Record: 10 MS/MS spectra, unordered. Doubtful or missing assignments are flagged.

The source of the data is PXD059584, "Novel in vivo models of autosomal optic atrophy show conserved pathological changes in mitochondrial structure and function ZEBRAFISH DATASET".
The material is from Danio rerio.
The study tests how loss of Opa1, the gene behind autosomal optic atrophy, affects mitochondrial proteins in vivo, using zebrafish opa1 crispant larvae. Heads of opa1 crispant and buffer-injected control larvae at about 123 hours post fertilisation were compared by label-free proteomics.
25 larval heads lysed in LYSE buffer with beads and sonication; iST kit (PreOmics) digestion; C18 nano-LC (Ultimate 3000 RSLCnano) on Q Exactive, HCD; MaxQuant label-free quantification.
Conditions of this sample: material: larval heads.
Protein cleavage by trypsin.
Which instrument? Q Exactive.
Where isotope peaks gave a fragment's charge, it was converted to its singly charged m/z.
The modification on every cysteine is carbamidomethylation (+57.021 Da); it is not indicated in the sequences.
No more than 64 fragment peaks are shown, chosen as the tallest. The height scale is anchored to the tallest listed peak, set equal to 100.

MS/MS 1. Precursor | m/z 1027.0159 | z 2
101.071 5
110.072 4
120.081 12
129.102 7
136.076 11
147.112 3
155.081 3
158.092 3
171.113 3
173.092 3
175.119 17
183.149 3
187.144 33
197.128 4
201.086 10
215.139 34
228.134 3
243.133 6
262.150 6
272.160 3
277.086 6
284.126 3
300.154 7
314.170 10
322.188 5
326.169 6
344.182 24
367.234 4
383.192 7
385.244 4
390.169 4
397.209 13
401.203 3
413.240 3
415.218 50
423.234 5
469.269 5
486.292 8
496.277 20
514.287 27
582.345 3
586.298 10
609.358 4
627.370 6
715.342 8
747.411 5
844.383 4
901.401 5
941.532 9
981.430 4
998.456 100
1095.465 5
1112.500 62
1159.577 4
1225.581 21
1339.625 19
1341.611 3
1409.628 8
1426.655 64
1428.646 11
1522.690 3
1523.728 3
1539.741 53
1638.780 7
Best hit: TLEAVISNLNPGEEYTFR
P(correct): 0.99
PTMs: none
Calculated mass: 2052.0164 Da
Cleavages seen: 16 of 17
Fragment matches:
mz,ion
998.456,y8
1426.655,y12
1112.500,y9
1539.741,y13
415.218,b4
215.139,b2
187.144,a2
514.287,b5
344.182,b3
1225.581,y10
496.277,b5-H2O
1339.625,y11
175.119,y1
397.209,b4-H2O
120.081,imm F
136.076,imm Y
586.298,y4
314.170,internal LEA
201.086,internal EA
941.532,b9
486.292,a5
715.342,y5
1409.628,y12-NH3
300.154,internal EAV
326.169,b3-H2O
627.370,b6
243.133,internal LE
1095.465,y9-NH3
423.234,y3
901.401,y7
322.188,y2
197.128,b2-H2O
609.358,b6-H2O
844.383,y6
981.430,y8-NH3
171.113,internal AV
158.092,y1-NH3
284.126,internal PGE
155.081,internal PG
173.092,internal EA-CO
413.240,internal LEAV
228.134,internal NL

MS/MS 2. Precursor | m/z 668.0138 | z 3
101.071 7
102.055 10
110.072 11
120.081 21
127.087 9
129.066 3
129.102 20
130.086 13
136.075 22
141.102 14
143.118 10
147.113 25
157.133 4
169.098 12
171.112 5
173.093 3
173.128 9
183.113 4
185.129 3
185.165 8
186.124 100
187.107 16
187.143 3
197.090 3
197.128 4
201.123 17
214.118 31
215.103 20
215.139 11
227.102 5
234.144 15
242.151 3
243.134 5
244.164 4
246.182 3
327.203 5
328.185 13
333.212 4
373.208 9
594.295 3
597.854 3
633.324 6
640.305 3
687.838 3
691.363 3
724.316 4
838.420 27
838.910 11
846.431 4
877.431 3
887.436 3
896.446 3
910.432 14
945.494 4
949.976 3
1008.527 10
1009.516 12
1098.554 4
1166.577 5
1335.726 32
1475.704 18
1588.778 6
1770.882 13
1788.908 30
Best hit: NVLSLTDNHGLFTQEVSK
P(correct): 0.99
PTMs: none
Calculated mass: 2001.0167 Da
Cleavages seen: 11 of 17
Fragment matches:
mz,ion
186.124,a2
214.118,b2
1788.908,y16
838.420,y7
147.113,y1
120.081,imm F
129.102,y1-H2O
1475.704,y13
201.123,internal LS
187.107,internal VS
234.144,y2
130.086,y1-NH3
1770.882,y16-H2O
169.098,internal VS-H2O
110.072,imm H
215.139,internal LT
102.055,imm E
1008.527,y9
143.118,internal GL-CO
173.128,internal LS-CO
101.071,imm Q
1588.778,y14
327.203,b3
171.112,internal GL
197.128,internal LT-H2O
183.113,internal LS-H2O
333.212,y3
691.363,y6
197.090,b2-NH3
187.143,internal LT-CO
687.838,y12^2+

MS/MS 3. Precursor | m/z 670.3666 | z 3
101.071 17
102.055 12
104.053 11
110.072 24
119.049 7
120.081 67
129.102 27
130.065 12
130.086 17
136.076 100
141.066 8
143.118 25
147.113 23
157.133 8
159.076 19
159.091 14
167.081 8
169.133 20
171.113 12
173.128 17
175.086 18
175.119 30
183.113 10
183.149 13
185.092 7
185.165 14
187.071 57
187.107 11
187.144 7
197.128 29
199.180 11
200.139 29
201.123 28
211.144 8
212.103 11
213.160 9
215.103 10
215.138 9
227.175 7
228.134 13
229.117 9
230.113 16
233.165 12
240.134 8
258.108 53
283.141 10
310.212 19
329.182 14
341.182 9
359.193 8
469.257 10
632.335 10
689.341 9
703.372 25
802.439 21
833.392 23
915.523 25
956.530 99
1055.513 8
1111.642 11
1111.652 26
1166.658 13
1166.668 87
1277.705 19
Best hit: GEAVGSITQPLPSSHLIFR
P(correct): 0.90
PTMs: none
Calculated mass: 2008.0742 Da
Cleavages seen: 5 of 18
Fragment matches:
mz,ion
956.530,y8
1166.668,y10
120.081,imm F
187.071,b2
258.108,b3
175.119,y1
110.072,imm H
1277.705,y11-NH3
159.076,a2
101.071,imm Q
230.113,a3
228.134,internal AVG
102.055,imm E
359.193,internal GSIT

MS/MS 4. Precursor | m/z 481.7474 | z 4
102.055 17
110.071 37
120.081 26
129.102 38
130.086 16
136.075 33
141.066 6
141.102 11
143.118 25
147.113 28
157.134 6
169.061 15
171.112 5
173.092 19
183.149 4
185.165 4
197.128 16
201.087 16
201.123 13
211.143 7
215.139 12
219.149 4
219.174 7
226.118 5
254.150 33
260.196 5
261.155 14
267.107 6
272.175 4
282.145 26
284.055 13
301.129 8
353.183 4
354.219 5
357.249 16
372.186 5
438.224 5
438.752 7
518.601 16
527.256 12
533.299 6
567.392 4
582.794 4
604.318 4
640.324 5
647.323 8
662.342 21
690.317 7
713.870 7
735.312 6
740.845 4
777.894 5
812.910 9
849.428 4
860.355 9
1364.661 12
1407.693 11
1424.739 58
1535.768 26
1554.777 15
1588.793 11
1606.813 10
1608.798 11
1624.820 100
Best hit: EGIAELLRAGSHYHENK
P(correct): 0.90
PTMs: none
Calculated mass: 1922.9599 Da
Cleavages seen: 7 of 16
Fragment matches:
mz,ion
1624.820,y14
1424.739,y12
129.102,y1-H2O
110.071,imm H
136.075,imm Y
147.113,y1
1535.768,y13-H2O
282.145,b3-H2O
143.118,internal GI-CO
173.092,internal AE-CO
102.055,a1
518.601,y13^3+
130.086,y1-NH3
201.087,internal AE
169.061,b2-H2O
261.155,y2
527.256,y4
1606.813,y14-H2O
812.910,y14^2+
647.323,y11-H2O^2+
301.129,internal HY
690.317,y5
267.107,internal HE
372.186,y3-H2O
171.112,internal GI
353.183,b4-H2O

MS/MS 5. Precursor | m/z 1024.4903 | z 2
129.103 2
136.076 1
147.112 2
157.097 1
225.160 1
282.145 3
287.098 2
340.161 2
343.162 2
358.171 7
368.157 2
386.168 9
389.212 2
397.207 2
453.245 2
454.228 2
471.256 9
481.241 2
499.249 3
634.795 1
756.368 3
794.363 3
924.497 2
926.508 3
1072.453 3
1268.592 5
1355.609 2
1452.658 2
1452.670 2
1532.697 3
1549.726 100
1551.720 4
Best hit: IGGDGVPPSPVSNDFGYGGQK
P(correct): 0.90
PTMs: none
Calculated mass: 2046.9647 Da
Cleavages seen: 9 of 20
Fragment matches:
mz,ion
1549.726,y15
471.256,a6
1268.592,y12
282.145,internal PPS
1532.697,y15-NH3
1072.453,y10
499.249,b6
756.368,y7
129.103,y1-H2O
343.162,b4
368.157,internal FGY
389.212,y4
287.098,internal GGDG
147.112,y1
1452.670,y14
481.241,b6-H2O
1355.609,y13
634.795,y12^2+
157.097,internal GV
136.076,imm Y

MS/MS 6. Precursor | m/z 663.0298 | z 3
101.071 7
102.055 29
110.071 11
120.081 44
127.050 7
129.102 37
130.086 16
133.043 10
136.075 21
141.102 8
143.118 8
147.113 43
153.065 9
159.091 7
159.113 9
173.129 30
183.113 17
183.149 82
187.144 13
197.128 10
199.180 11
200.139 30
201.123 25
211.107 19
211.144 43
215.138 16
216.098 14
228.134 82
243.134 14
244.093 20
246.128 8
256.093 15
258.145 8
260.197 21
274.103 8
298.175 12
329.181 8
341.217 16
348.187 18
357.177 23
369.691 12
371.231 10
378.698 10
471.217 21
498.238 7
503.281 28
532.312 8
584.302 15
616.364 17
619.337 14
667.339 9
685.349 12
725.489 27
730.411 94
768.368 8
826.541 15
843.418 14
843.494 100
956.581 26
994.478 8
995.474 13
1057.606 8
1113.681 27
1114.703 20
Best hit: INIENTASSTILNINEIK
P(correct): 0.99
PTMs: none
Calculated mass: 1986.0633 Da
Cleavages seen: 12 of 17
Fragment matches:
mz,ion
843.494,y7
730.411,y6
228.134,b2
147.113,y1
129.102,y1-H2O
200.139,a2
102.055,imm E
503.281,y4
956.581,y8
357.177,internal NIE
260.197,y2
471.217,internal NIEN
244.093,internal EN
211.107,b2-NH3
616.364,y5
215.138,internal TI
130.086,y1-NH3
341.217,b3
584.302,b5
243.134,internal IE
216.098,internal NT
843.418,b8
187.144,internal TI-CO
685.349,b6
197.128,internal TI-H2O
371.231,y3-H2O
667.339,b6-H2O

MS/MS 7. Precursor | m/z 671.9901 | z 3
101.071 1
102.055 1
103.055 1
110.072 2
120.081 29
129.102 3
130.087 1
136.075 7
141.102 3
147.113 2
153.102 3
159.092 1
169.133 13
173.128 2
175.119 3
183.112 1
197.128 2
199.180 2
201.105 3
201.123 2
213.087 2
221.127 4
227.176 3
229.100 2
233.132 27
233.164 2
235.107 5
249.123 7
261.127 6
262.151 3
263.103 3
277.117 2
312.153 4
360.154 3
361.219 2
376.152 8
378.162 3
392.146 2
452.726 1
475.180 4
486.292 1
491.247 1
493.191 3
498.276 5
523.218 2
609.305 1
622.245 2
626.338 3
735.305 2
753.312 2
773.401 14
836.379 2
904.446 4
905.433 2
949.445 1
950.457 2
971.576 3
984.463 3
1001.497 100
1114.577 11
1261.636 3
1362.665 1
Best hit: M[Oxidation]IDFETFLPMFQHVSR
P(correct): 0.99
PTMs: oxidation on M1
Calculated mass: 2012.9488 Da
Cleavages seen: 13 of 15
Fragment matches:
mz,ion
1001.497,y8
120.081,imm F
233.132,a2
773.401,y6
1114.577,y9
376.152,b3
249.123,internal TF
261.127,b2
498.276,y4
235.107,internal DF-CO
221.127,internal TF-CO
904.446,y7
312.153,b3-CH4SO
201.105,internal PM-CO
626.338,y5
263.103,internal DF
984.463,y8-NH3
175.119,y1
262.151,y2
1261.636,y10
493.191,internal DFET
229.100,internal PM
197.128,b2-CH4SO
753.312,b6
836.379,b7-CH4SO
277.117,internal FE
361.219,y3
735.305,b6-H2O
392.146,internal DFE
523.218,b4
110.072,imm H
101.071,imm Q
102.055,imm E
609.305,y5-NH3
452.726,y7^2+
491.247,internal ETFL

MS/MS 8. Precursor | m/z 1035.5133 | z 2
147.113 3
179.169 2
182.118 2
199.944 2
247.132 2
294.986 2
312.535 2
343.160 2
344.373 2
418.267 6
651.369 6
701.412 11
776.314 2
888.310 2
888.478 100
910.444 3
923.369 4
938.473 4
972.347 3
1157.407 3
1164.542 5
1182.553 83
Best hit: none found

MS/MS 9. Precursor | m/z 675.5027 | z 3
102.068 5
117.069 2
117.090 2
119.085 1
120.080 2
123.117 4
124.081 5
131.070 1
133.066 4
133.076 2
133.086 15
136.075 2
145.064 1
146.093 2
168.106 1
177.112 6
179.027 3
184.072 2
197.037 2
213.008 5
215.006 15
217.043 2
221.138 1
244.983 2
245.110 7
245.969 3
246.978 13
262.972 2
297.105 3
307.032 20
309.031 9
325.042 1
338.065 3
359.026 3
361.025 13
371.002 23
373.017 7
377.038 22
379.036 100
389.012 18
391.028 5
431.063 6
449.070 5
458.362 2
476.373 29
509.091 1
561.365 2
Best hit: unknown

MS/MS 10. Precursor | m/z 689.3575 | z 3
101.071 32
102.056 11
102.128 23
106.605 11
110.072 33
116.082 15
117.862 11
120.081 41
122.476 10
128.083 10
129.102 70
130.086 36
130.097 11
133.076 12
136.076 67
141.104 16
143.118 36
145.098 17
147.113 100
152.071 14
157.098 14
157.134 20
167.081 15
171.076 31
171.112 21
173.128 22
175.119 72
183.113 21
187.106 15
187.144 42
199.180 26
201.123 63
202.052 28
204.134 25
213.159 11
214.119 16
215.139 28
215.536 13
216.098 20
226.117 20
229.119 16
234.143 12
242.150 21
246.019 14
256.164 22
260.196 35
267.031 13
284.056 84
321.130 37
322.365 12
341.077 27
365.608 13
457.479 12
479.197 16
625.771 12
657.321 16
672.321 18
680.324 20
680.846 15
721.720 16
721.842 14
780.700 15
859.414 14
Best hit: unknown